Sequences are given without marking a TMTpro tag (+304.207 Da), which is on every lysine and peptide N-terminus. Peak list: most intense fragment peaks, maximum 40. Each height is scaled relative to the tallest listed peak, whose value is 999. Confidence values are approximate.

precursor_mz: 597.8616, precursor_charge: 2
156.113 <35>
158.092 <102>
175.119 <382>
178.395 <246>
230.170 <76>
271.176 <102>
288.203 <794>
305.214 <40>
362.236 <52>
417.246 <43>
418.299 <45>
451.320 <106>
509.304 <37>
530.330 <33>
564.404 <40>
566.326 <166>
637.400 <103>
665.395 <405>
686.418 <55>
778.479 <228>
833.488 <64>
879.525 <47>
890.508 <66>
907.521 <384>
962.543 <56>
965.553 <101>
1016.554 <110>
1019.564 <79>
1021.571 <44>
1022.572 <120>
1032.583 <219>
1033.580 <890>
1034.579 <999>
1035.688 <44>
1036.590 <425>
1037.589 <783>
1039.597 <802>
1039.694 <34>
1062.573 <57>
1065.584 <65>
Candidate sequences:
1) GFGVIELR | 99%
PTMs: only the fixed ones
Chemical formula: C49[13C]7H92N12[15N]2O14
Calculated monoisotopic mass: 1193.7093 Da
Error: -0.5 ppm
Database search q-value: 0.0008
From protein: tRNA ligase (TRL1, P09880)
Protein positions: 345-352
Taxon: Saccharomyces cerevisiae
Neutral mass: 1193.709 Da
Stretches of unproven order: none
Fragment assignments: 288.203 y2, 665.395 b4, 907.521 b6, 175.119 y1, 778.479 b5, 566.326 b3, 637.400 a4, 271.176 y2-NH3, 158.092 y1-NH3, 833.488 y7, 686.418 y6, 362.236 b1, 879.525 a6, 417.246 y3, 305.214 tag ion, 509.304 b2, 530.330 y4

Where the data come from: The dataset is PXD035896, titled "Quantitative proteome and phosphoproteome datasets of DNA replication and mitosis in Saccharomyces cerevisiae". The sample analysed here came from Saccharomyces cerevisiae. Cells harvested by centrifugation, rinsed with 20% TCA, digested, TMT-labelled and multiplexed; proteome and phosphopeptide-enriched fractions analysed on Orbitrap Fusion Lumos and Orbitrap Eclipse. Protein cleavage by trypsin. Fragmentation | HCD.